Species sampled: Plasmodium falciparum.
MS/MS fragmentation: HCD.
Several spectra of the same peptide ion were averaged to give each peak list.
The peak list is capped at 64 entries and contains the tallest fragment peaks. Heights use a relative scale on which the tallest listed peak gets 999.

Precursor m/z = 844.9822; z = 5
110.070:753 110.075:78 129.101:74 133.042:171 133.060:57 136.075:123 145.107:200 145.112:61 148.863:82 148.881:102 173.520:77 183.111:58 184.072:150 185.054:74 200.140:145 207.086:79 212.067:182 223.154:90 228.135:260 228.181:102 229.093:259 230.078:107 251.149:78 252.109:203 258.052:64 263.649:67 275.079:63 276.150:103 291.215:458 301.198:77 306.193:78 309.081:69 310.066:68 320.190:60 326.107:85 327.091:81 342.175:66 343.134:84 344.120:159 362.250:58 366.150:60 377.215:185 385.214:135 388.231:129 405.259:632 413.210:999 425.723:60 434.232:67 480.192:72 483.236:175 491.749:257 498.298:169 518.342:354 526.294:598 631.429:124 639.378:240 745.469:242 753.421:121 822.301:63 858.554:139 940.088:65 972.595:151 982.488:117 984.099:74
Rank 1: (itraq4)-MHILNNDC(cam)NMDSNNNNNHNNNMNNNHNINIINK(itraq4) (high)
Mods: an iTRAQ 4-plex tag on the N-terminus, carbamidomethylation on C8 and an iTRAQ 4-plex tag on K33 | Molecular formula: C161[13C]6H266N60[15N]2O59S4 | Monoisotopic mass: 4219.8745 Da | Bond coverage: 14 of 32
Fragment annotation: 291.215 -> y1, 405.259 -> y2, 518.342 -> y3, 631.429 -> y4, 745.469 -> y5, 858.554 -> y6, 972.595 -> y7, 276.150 -> b1, 413.210 -> b2, 526.294 -> b3, 263.649 -> b3^2, 639.378 -> b4, 320.190 -> b4^2, 753.421 -> b5, 377.215 -> b5^2, 434.232 -> b6^2, 982.488 -> b7, 491.749 -> b7^2, 388.231 -> y2-17, 425.723 -> b6-17^2, 483.236 -> b7-17^2, 385.214 -> a2, 498.298 -> a3, 200.140 -> int LN-28, 223.154 -> int HI-28, 228.135 -> int LN, 229.093 -> int NN, 230.078 -> int ND, 251.149 -> int HI, 252.109 -> int NH, 275.079 -> int C(cam)N, 342.175 -> int LNN, 343.134 -> int NNN, 344.120 -> int NND, 366.150 -> int NNH, 480.192 -> int NNNH, 110.070 -> imm. H, 133.042 -> imm. C(cam), 145.107 -> cleaved tag